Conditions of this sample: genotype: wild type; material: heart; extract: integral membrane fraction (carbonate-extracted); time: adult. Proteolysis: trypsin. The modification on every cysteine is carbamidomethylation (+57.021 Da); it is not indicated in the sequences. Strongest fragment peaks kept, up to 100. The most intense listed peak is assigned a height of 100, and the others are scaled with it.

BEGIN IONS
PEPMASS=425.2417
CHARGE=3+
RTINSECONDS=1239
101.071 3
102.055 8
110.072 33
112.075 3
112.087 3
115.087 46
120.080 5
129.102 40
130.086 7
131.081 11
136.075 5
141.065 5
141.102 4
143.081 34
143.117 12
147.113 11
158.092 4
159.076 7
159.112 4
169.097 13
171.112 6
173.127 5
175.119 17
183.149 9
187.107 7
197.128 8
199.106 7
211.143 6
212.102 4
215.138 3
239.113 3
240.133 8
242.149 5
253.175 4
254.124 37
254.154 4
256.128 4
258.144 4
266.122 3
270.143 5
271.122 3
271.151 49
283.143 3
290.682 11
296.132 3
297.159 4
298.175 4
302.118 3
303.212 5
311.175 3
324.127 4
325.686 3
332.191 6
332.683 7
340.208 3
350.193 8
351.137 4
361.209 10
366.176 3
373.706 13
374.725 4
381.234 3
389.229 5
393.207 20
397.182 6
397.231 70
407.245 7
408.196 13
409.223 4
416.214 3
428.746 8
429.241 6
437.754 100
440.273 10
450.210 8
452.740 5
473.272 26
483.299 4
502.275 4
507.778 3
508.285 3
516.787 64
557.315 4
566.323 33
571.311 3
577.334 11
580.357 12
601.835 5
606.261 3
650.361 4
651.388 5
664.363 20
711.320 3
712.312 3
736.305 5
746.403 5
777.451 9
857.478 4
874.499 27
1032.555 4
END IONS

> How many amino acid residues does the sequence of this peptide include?
A total of 12 residues.

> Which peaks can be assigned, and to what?
147.113 y1
303.212 y2
440.273 y3
577.334 y4
664.363 y5
332.683 y5(2+)
777.451 y6
389.229 y6(2+)
874.499 y7
437.754 y7(2+)
473.272 y8(2+)
1032.555 y9
516.787 y9(2+)
566.323 y10(2+)
601.835 y11(2+)
143.081 b2
242.149 b3
129.102 y1-H2O
130.086 y1-NH3
857.478 y7-NH3
428.746 y7-H2O(2+)
429.241 y7-NH3(2+)
507.778 y9-H2O(2+)
557.315 y10-H2O(2+)
311.175 b4-H2O
115.087 a2
131.081 internal SA-CO
141.065 internal SA-H2O
141.102 internal AP-CO
143.117 internal AV-CO
159.076 internal SA
159.112 internal VS-CO
169.097 internal AP
171.112 internal AV
183.149 internal PL-CO
187.107 internal VS
211.143 internal PL
240.133 internal AVS-H2O
256.128 internal SAP
258.144 internal AVS
298.175 internal PLS
110.072 Imm-H
112.087 Imm-R-NH3

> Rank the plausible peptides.
AAVSAPLSHHRK
ID confidence: 0.99

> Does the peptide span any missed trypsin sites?
n = 1; after R11.

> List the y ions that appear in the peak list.
y1, y2, y3, y4, y5, y6, y7, y8, y9, y10 and y11.

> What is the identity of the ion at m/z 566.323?
m/z 566.323: y10(2+), the last 10 residues (VSAPLSHHRK), charge 2+.

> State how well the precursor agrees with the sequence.
The theoretical value, m/z 425.2423, yields a relative error of -1.4 ppm.